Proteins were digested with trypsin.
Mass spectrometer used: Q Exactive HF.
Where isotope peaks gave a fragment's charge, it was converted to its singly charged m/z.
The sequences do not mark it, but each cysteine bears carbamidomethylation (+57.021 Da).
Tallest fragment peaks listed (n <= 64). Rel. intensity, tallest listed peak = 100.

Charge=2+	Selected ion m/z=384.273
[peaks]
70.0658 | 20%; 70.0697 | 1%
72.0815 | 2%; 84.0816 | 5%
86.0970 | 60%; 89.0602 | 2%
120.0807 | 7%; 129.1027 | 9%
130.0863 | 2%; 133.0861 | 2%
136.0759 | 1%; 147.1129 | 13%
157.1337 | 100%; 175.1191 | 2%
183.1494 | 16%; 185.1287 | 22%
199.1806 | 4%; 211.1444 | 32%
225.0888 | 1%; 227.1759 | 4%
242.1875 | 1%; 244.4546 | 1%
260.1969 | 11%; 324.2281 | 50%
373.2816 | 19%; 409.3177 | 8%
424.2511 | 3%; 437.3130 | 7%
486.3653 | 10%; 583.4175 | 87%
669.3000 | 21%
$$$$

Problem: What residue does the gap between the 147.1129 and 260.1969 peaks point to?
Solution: Difference 113.0840, in line with leucine or isoleucine (L/I) (residue mass 113.0841).

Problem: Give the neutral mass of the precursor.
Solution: By the relation M = (m/z − 1.00728) × 2, M is 766.531 Da.

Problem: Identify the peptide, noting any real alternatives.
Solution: ALPLLIK (prob. 0.98)

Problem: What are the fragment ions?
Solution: {"a(2)": 157.1337, "y(5)": 583.4175, "immonium L/I": 86.0970, "internal LPL": 324.2281, "internal LP": 211.1444, "b(2)": 185.1287, "immonium P": 70.0658, "y(3)": 373.2816, "internal LP-CO": 183.1494, "y(1)": 147.1129, "y(2)": 260.1969, "y(4)": 486.3653, "y(1)-H2O": 129.1027, "internal LPLL": 437.3130, "immonium K-NH3": 84.0816, "internal LL-CO": 199.1806, "internal LL": 227.1759, "y(1)-NH3": 130.0863, "y(2)-H2O": 242.1875}

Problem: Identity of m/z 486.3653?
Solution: The annotation at m/z 486.3653 is y(4), which stands for the last 4 residues (LLIK), charge 1+.

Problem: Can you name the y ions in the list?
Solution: y1, y2, y3, y4 and y5.